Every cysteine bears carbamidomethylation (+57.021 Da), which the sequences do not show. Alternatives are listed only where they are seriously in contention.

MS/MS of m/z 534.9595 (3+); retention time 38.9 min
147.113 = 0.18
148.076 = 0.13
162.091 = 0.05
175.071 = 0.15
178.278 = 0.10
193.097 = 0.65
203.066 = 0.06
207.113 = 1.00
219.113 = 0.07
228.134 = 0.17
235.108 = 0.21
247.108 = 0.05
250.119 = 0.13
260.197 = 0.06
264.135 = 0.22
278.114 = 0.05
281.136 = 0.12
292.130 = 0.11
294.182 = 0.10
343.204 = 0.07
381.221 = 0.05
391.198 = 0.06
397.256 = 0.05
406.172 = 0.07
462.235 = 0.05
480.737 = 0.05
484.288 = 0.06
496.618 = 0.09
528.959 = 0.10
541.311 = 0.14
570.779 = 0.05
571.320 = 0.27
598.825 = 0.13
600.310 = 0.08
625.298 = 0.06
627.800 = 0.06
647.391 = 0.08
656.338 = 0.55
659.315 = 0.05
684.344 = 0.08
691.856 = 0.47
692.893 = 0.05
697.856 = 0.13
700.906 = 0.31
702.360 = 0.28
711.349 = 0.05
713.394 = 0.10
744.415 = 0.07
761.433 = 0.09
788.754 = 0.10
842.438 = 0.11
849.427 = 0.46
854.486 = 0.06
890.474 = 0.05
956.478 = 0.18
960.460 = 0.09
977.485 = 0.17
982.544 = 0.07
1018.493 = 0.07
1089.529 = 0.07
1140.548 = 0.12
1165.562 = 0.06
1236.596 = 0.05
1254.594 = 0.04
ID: DSGLRAIENLMQKK (almost certain, 99%)
Molecular formula: C67H119N21O22S; Matched intensity: 19%; Bond coverage: 7 of 13; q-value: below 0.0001; Observed mass: 1601.857 Da; Order not shown by the fragments: G3-A6, L10-K13
Peak assignments: y12(2+) (700.906) | y1 (147.113) | b9 (956.478) | a2 (175.071) | b8 (842.438) | precursor-H2O(3+) (528.959) | b7 (713.394) | y6 (761.433) | y13(3+) (496.618) | y5 (647.391) | b6 (600.310) | y13(2+) (744.415) | b2 (203.066) | y7 (890.474) | y6(2+) (381.221)
Likely interfering peptide: SFINYQFMSSHIK/3 at m/z 534.60, with b2 (235.108) | y2 (260.197) | y3 (397.256) | b4 (462.235) | y4 (484.288) | y5 (571.320) | b5 (625.298) | y6 (702.360) | y7 (849.427) | y8 (977.485) | y9 (1140.548) | y10 (1254.594)

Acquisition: Species listed for the study: Homo sapiens and Mus musculus. The sample: genotype: JMJD5 catalytically dead mutant. The digest was prepared with trypsin. The fragmentation method was HCD, and the measurements were made on Orbitrap Fusion Lumos.